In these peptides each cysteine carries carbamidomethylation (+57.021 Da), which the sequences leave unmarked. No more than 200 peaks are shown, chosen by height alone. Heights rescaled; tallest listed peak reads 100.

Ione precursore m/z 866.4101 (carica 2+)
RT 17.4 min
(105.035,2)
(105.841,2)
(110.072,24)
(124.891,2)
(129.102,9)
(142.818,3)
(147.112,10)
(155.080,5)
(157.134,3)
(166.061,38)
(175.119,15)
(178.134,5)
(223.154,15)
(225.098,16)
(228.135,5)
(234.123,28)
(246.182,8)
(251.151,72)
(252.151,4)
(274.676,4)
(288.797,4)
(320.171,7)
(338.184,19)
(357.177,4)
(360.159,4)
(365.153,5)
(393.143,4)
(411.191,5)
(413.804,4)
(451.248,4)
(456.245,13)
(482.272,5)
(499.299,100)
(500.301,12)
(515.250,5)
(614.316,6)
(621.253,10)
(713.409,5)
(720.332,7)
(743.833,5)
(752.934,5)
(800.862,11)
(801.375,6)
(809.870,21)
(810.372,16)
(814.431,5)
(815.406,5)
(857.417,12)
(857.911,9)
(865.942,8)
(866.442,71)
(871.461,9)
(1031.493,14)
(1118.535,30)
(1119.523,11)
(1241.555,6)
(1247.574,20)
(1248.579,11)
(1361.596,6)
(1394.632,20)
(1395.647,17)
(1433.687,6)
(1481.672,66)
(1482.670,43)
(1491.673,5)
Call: IHSFESCGTVDGPGIR [very high]
Modified residues: only the fixed ones
Elemental formula: C73H114N22O25S
Monoisotopic mass: 1730.8046 Da
Precursor mass error: +0.6 ppm
Matched intensity: 65%
Backbone bonds with an ion: 11 of 15
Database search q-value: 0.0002
Taxon: Vibrio cholerae
Neutral mass: 1730.806 Da
Residues the ladder does not order: T9-V10, G12-I15
Ions assigned:
y1: 175.119
y5: 499.299
y6: 614.316
y8: 814.431
y9: 871.461
y10: 1031.493
y11: 1118.535
y12: 1247.574
y13: 1394.632
y14: 1481.672
y15++: 809.870
b2: 251.151
b3: 338.184
y5-NH3: 482.272
y15-H2O++: 800.862
b3-H2O: 320.171
a2: 223.154
parent-H2O++: 857.417
internal GP: 155.080
internal HS: 225.098
Imm-H: 110.072
b2 13C: 252.151
y5 13C: 500.301
y15++ 13C: 810.372
parent-H2O++ 13C: 857.911
y12 13C: 1248.579
y13 13C: 1395.647
y14 13C: 1482.670

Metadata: This sample is of Vibrio cholerae O1 biovar El Tor str. N16961 origin. Sample details: strain: N16961; material: membrane fraction; fraction: gel band 10. The proteins underwent trypsin digestion. The instrument was Orbitrap Fusion Lumos.